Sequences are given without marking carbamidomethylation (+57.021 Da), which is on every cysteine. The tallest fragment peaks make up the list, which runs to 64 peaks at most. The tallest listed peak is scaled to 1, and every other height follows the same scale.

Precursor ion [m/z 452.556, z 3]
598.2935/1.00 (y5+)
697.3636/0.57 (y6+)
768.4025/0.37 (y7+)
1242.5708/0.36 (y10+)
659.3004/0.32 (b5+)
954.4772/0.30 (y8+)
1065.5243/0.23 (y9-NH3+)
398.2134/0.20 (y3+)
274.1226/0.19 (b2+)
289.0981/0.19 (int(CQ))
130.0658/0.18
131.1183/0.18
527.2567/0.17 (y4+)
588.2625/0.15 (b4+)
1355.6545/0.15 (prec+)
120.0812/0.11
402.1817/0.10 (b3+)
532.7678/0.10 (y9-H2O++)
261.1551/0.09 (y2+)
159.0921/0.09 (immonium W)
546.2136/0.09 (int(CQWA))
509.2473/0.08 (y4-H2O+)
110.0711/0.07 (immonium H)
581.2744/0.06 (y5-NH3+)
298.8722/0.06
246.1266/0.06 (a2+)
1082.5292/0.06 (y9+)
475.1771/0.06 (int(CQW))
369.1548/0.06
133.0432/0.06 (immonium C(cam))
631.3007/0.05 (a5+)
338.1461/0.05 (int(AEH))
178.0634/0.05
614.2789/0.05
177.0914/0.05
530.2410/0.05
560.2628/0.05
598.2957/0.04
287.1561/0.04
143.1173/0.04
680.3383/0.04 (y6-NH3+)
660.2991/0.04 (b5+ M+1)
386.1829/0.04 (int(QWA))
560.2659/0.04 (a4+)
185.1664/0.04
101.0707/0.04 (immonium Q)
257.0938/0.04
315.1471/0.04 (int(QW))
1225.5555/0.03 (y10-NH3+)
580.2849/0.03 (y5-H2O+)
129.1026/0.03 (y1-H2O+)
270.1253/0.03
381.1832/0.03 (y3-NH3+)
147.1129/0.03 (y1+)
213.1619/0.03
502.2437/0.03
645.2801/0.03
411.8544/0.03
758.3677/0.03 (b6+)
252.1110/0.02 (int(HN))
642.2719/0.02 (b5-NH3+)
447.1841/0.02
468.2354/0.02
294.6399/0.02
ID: LCQWAVAEHNK [high, 99%]
Chemical formula: C59H90N18O17S
Theoretical neutral mass: 1354.6452 Da
Explained intensity: 82%
Cleavages seen: 10 of 10
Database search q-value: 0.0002
Protein: Cysteine proteinase inhibitor 5-like (E6C27_scaffold529G00310, A0A5A7TBL3)
Protein positions: 22-32
Observed mass: 1354.646 Da
Stretches of unproven order: none

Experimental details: The biological material was derived from Cucumis melo var. momordica. Recorded for this sample: material: phloem sap extracellular vesicles. Cleaved with trypsin. The mass spectrometer used for acquisition was TripleTOF 5600.